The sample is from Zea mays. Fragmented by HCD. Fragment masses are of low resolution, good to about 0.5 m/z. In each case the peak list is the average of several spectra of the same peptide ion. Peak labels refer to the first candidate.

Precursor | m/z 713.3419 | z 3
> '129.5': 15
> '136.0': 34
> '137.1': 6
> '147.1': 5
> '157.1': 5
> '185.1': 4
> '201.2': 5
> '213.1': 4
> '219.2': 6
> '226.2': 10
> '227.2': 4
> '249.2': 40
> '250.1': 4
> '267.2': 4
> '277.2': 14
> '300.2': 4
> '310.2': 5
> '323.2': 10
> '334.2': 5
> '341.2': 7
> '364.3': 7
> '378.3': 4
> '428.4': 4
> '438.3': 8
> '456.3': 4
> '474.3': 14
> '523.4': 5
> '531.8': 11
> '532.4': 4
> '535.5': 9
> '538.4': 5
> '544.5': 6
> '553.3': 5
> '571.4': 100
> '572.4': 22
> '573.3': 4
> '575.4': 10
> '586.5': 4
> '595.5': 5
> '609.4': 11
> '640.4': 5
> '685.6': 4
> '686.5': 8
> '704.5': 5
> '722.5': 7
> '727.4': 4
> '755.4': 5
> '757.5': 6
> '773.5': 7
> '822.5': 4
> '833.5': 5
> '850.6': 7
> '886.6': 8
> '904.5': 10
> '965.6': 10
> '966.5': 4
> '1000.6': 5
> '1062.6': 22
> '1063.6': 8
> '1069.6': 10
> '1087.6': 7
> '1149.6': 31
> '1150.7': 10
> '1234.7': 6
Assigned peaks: 249.2 y2, 474.3 y4, 571.4 y5, 757.5 y7, 904.5 y8, 226.2 b2, 773.5 b7, 886.6 b8, 1000.6 b9, 1087.6 b10, 544.5 b10++, 1234.7 b11, 456.3 y4-H2O, 553.3 y5-H2O, 755.4 b7-H2O, 1069.6 b10-H2O, 535.5 b10-H2O++, 686.5 b6 or y6, 572.4 y5 isotope
Rank 1: KPEIM(ox)ASINSFFADPPKDD
Confidence: 99%
Mods: oxidation on M5
Calculated monoisotopic mass: 2137.0038 Da
Explained intensity: 45%
Order not shown by the fragments: K1-P2, E3-S7, A13-D14, P16-K17